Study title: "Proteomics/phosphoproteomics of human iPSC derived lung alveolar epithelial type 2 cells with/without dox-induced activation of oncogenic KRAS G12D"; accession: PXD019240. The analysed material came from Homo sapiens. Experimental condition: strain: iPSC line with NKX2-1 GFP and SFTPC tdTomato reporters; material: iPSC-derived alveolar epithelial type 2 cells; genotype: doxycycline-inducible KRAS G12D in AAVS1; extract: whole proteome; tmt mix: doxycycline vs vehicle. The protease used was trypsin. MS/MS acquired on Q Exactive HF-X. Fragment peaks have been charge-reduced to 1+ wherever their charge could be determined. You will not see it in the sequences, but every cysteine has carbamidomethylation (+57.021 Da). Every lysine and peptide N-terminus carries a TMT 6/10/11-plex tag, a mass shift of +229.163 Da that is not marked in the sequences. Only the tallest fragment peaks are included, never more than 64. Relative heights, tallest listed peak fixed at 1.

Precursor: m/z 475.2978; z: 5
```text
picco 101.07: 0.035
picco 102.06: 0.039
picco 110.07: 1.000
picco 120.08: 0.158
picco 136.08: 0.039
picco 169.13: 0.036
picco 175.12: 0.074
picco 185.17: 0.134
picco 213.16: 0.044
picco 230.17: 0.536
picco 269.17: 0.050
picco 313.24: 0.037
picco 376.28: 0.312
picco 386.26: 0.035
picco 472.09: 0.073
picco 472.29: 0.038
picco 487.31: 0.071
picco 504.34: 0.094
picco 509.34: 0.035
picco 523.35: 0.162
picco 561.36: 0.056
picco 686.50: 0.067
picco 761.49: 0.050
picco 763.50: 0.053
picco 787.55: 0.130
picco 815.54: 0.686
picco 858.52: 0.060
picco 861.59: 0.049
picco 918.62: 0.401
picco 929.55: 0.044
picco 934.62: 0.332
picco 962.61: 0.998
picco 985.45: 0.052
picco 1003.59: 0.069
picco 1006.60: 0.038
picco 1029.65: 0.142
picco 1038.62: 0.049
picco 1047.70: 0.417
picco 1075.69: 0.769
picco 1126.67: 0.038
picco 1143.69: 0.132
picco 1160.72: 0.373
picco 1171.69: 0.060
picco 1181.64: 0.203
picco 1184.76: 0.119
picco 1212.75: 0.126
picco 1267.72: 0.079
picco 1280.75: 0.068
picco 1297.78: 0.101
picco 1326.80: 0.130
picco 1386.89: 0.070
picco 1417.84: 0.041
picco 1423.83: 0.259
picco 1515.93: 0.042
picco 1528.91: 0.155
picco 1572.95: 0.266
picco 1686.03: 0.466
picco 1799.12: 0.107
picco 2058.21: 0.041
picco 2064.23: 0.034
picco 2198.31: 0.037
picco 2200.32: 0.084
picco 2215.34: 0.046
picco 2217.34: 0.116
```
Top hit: VKEFLHNQGKQK
Confidence: very high, 99%
Theoretical neutral mass: 2371.4511 Da
Explained intensity: 68%
Protein: Aminopeptidase B (RNPEP, Q9H4A4)
Taxon: Homo sapiens
Stretches of unproven order: V1-K2
What each peak is:
```text
picco 101.07: 0.035 [imm(Q)]
picco 102.06: 0.039 [imm(E)]
picco 110.07: 1.000 [imm(H)]
picco 120.08: 0.158 [imm(F)]
picco 136.08: 0.039 [?]
picco 169.13: 0.036 [?]
picco 175.12: 0.074 [?]
picco 185.17: 0.134 [?]
picco 213.16: 0.044 [?]
picco 230.17: 0.536 [cleaved tag]
picco 269.17: 0.050 [?]
picco 313.24: 0.037 [?]
picco 376.28: 0.312 [y_1]
picco 386.26: 0.035 [?]
picco 472.09: 0.073 [?]
picco 472.29: 0.038 [?]
picco 487.31: 0.071 [y_2-17]
picco 504.34: 0.094 [y_2]
picco 509.34: 0.035 [?]
picco 523.35: 0.162 [?]
picco 561.36: 0.056 [?]
picco 686.50: 0.067 [b_2]
picco 761.49: 0.050 [?]
picco 763.50: 0.053 [?]
picco 787.55: 0.130 [a_3]
picco 815.54: 0.686 [b_3]
picco 858.52: 0.060 [?]
picco 861.59: 0.049 [y_3]
picco 918.62: 0.401 [y_4]
picco 929.55: 0.044 [?]
picco 934.62: 0.332 [a_4]
picco 962.61: 0.998 [b_4]
picco 985.45: 0.052 [?]
picco 1003.59: 0.069 [?]
picco 1006.60: 0.038 [?]
picco 1029.65: 0.142 [y_5-17]
picco 1038.62: 0.049 [?]
picco 1047.70: 0.417 [a_5]
picco 1075.69: 0.769 [b_5]
picco 1126.67: 0.038 [?]
picco 1143.69: 0.132 [y_6-17]
picco 1160.72: 0.373 [y_6]
picco 1171.69: 0.060 [?]
picco 1181.64: 0.203 [?]
picco 1184.76: 0.119 [a_6]
picco 1212.75: 0.126 [b_6]
picco 1267.72: 0.079 [?]
picco 1280.75: 0.068 [y_7-17]
picco 1297.78: 0.101 [y_7]
picco 1326.80: 0.130 [b_7]
picco 1386.89: 0.070 [?]
picco 1417.84: 0.041 [?]
picco 1423.83: 0.259 [?]
picco 1515.93: 0.042 [?]
picco 1528.91: 0.155 [?]
picco 1572.95: 0.266 [?]
picco 1686.03: 0.466 [?]
picco 1799.12: 0.107 [?]
picco 2058.21: 0.041 [?]
picco 2064.23: 0.034 [?]
picco 2198.31: 0.037 [?]
picco 2200.32: 0.084 [?]
picco 2215.34: 0.046 [?]
picco 2217.34: 0.116 [?]
```